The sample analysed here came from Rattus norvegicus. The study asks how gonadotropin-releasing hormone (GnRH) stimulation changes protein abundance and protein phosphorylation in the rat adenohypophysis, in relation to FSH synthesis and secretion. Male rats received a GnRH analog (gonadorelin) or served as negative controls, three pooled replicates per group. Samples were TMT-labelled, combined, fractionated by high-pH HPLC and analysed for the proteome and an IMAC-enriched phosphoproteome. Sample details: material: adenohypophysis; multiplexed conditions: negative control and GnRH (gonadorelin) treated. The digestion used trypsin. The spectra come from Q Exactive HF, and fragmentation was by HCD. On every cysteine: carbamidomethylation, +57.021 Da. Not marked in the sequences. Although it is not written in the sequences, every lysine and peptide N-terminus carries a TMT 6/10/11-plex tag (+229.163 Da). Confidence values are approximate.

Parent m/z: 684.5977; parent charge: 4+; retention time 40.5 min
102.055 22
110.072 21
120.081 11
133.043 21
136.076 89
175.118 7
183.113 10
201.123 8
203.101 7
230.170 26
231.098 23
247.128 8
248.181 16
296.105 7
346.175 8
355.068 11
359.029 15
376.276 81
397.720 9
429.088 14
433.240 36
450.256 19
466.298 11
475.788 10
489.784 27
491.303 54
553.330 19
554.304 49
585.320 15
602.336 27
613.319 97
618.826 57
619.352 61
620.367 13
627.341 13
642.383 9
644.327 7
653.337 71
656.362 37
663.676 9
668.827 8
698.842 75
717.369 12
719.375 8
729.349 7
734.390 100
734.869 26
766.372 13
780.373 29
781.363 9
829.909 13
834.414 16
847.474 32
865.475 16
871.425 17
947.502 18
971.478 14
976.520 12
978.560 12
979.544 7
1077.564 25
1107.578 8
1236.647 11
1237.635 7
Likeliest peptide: VHSPSGALEECYVTEIDQDK
Conf.: high
Mods: only the fixed ones; Molecular formula: C112[13C]8H189N27[15N]2O41S; Theoretical neutral mass: 2734.3526 Da; Intensity explained: 62%; Bonds covered: 15 of 19; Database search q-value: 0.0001; Source protein: Filamin A (Flna, A0A8I5ZV49); Position in protein: 2368-2387; Taxon: Rattus norvegicus
Fragment ions:
102.055 22 immonium E
110.072 21 immonium H
120.081 11 none
133.043 21 immonium C(cam)
136.076 89 immonium Y
175.118 7 none
183.113 10 int. VT-H2O
201.123 8 int. VT
203.101 7 int. TE-CO
230.170 26 tag ion
231.098 23 int. TE
247.128 8 none
248.181 16 none
296.105 7 none
346.175 8 none
355.068 11 none
359.029 15 none
376.276 81 y1
397.720 9 b6++
429.088 14 none
433.240 36 b7++
450.256 19 none
466.298 11 b2
475.788 10 none
489.784 27 b8++
491.303 54 y2
553.330 19 b3
554.304 49 b9++
585.320 15 none
602.336 27 y3-NH3
613.319 97 none
618.826 57 b10++
619.352 61 none
620.367 13 none
627.341 13 none
642.383 9 none
644.327 7 none
653.337 71 none
656.362 37 none
663.676 9 none
668.827 8 none
698.842 75 b11++
717.369 12 y4-NH3
719.375 8 none
729.349 7 none
734.390 100 y4
734.869 26 none
766.372 13 none
780.373 29 b12++
781.363 9 none
829.909 13 b13++
834.414 16 none
847.474 32 y5
865.475 16 b7
871.425 17 b14-H2O++
947.502 18 none
971.478 14 y14++
976.520 12 y6
978.560 12 b8
979.544 7 none
1077.564 25 y7
1107.578 8 none
1236.647 11 b10
1237.635 7 none